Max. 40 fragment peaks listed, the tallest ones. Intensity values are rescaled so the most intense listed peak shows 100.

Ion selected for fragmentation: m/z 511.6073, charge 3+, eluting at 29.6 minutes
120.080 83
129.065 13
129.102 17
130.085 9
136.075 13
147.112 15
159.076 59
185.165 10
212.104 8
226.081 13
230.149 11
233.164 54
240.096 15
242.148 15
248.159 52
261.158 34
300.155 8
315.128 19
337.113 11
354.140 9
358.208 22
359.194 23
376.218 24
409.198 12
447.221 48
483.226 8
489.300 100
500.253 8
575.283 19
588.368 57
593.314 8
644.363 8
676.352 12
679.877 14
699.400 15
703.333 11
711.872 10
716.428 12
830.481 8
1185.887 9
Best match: FLE(cam)QQNQVLQTK
ID confidence: moderate
Other contenders: (cam)-FLEQQNQVLQTK [very weak]
Measured neutral mass: 1531.800 Da
Fragment annotation (best match): 147.112 y1, 248.159 y2, 376.218 y3, 489.300 y4, 588.368 y5, 716.428 y6, 261.158 b2, 447.221 b3, 575.283 b4, 703.333 b5, 129.102 y1-H2O, 130.085 y1-NH3, 230.149 y2-H2O, 358.208 y3-H2O, 359.194 y3-NH3, 699.400 y6-NH3, 233.164 a2, 242.148 internal LQ, 300.155 internal LE(cam), 315.128 internal E(cam)Q, 120.080 imm F

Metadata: The biological source of the sample is Caenorhabditis elegans. Conditions of this sample: material: embryos; treatment: heat stress (26 °C); extract: GFP-Trap immunoprecipitation. Enzyme: trypsin. The peptide ions were fragmented by HCD; the mass spectrometer was Orbitrap Exploris 480.